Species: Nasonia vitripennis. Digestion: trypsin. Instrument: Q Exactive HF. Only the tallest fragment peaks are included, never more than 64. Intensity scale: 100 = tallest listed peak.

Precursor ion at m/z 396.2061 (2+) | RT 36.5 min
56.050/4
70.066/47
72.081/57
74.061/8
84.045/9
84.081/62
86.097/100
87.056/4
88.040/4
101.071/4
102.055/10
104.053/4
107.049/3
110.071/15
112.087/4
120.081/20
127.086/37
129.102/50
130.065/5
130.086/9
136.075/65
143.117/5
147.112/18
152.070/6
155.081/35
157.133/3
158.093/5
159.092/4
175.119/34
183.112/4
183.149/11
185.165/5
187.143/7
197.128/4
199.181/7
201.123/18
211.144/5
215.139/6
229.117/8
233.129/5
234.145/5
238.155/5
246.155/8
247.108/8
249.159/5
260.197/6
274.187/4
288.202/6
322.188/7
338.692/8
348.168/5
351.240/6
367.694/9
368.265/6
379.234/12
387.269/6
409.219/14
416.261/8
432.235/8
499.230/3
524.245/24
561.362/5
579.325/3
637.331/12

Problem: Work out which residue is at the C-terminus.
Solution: Arginine [R].

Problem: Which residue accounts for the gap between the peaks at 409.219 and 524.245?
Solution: For a gap of 115.026, the match is aspartate (D), with residue mass 115.027.

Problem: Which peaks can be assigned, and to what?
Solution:
70.066 imm P
86.097 imm L/I
88.040 imm D
112.087 imm R-NH3
127.086 a2
136.075 imm Y
155.081 b2
158.093 y1-NH3
175.119 y1
183.149 int PL-CO
201.123 int LD-CO
211.144 int PL
229.117 int LD
367.694 y6^2
409.219 y3
524.245 y4
637.331 y5

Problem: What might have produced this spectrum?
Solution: {"GPLDAYR": "confident"}

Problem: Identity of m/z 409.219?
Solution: That's y3 at m/z 409.219, in other words the last 3 residues (AYR), charge 1+.

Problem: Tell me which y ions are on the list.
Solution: y1, y3, y4, y5 and y6.